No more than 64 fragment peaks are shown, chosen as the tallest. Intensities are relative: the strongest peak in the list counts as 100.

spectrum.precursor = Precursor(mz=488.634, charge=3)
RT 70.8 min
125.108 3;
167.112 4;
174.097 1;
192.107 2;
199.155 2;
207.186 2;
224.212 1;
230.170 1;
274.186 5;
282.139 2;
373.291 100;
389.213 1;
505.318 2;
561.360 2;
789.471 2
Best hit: [TMT6plex]-FLAIDAVEK[TMT6plex] 0.90
Formula: C63[13C]8H116N12[15N]2O18 | Theoretical neutral mass: 1462.8801 Da | Explained intensity: 5% | Protein's organism: Synechococcus elongatus | Precursor neutral mass: 1462.880 Da | Stretches of unproven order: F1-A3, I4-D5, A6-V7, E8-K9
Peaks accounted for: 230.170 -> intact tag | 505.318 -> y2+ | 561.360 -> b3+ | 789.471 -> b5+

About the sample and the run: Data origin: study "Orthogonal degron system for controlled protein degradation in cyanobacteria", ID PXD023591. The sample was taken from Synechococcus elongatus PCC 7942 = FACHB-805. Experimental condition: strain: PCC 7942; method: TMT labelling, nanoLC-MS/MS Q Exactive HF-X, HCD DDA; mixed conditions: uninduced, 2 h induced, 4 h induced degron system (3 replicates each). The proteins had been digested by trypsin.